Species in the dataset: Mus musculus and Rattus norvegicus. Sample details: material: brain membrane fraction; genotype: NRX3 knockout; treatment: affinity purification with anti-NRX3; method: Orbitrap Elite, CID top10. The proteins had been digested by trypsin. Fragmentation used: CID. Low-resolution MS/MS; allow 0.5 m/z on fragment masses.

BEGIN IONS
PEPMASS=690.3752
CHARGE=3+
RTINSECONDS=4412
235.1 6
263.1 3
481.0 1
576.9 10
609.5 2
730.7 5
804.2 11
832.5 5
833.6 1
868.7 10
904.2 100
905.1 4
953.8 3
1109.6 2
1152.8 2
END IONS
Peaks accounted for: 832.5 (y7) | 730.7 (y12^2) | 804.2 (y13^2 +F) | 868.7 (y14^2 +E) | 904.2 (y15^2 +A) | 953.8 (y16^2 +V) | 263.1 (b2 +YV) | 1109.6 (b9) | 235.1 (a2) | 833.6 (y7+i)
Proposed sequence: YVAEFLEWAKPFTQLVK, probability 99%
Mods: none
Formula: C102H149N21O25
Calculated mass: 2068.1033 Da
Cleavages seen: 7 of 16
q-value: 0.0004
Measured neutral mass: 2068.104 Da
Order not shown by the fragments: L6-A9, P11-K17